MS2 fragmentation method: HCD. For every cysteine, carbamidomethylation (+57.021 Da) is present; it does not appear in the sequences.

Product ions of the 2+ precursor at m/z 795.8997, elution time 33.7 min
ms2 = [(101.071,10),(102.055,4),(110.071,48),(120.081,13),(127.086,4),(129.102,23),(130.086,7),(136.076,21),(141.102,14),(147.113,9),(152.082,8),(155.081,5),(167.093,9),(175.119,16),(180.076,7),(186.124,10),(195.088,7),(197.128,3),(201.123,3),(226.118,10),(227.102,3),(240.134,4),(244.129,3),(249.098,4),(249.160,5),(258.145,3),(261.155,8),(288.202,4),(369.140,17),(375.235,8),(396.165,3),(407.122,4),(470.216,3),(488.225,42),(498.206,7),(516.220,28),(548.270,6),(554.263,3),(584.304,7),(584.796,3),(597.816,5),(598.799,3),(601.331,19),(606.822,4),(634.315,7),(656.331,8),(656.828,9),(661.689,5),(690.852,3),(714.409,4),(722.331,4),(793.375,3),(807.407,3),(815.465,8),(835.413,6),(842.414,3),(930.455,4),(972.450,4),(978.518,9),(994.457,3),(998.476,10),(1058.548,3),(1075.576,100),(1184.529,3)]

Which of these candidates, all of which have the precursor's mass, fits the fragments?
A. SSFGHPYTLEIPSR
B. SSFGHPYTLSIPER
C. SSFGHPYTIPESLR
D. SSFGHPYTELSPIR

The answer is C. Counting the matched b and y ions gives 8 for A, 8 for B, 10 for C and 8 for D.

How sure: 0.99
Fragment matches:
102.055 imm(E)
110.071 imm(H)
120.081 imm(F)
136.076 imm(Y)
167.093 internal GH-28
175.119 y1
195.088 internal GH
201.123 internal SL
227.102 internal PE
288.202 y2
375.235 y3
488.225 a5
498.206 b5-18
516.220 b5
584.304 y5-17
597.816 y10-18(2+)
601.331 y5
606.822 y10(2+)
714.409 y6
815.465 y7
972.450 b9-18
978.518 y8
1058.548 y9-17
1075.576 y9